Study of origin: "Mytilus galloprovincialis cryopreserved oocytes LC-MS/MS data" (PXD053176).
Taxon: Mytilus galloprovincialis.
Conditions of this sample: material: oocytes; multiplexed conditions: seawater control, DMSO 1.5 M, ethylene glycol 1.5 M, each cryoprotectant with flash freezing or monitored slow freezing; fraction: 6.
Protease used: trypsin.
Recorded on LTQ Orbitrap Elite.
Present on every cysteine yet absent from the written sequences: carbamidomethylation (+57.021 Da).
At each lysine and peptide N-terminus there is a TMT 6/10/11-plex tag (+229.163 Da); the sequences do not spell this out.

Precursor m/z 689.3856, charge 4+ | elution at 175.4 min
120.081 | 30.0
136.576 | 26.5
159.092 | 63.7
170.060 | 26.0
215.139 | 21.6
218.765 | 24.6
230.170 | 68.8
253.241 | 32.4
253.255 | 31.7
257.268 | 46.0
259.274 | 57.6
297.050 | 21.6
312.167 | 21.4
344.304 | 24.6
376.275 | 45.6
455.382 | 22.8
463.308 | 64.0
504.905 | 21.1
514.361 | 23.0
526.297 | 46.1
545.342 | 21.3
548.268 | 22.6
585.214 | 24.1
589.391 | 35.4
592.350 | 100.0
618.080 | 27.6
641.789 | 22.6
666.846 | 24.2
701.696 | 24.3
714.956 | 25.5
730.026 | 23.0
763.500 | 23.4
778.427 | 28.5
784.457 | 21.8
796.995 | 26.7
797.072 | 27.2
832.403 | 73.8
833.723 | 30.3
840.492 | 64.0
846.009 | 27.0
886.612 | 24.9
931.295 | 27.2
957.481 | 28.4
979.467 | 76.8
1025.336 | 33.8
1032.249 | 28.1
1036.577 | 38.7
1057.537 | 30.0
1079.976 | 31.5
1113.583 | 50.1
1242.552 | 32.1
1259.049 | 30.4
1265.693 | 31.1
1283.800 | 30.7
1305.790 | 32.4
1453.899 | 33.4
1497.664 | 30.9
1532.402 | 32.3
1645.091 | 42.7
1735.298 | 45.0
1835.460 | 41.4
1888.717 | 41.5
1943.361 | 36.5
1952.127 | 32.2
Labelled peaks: y3 = 592.350, cleaved tag = 230.170, y2 = 463.308, b5 = 840.492, imm(W) = 159.092, b7++ = 526.297, y1 = 376.275, b3 = 589.391, imm(F) = 120.081, y4 = 778.427
Match: FLVHNPNLQTLELEVWESK
Probability correct: 90%
Next best: none close
PTMs: only the fixed ones
Formula: C122[13C]8H202N28[15N]2O35
Error: -0.9 ppm
Matched intensity: 24%
Bond coverage: 7 of 18
Neutral mass: 2753.513 Da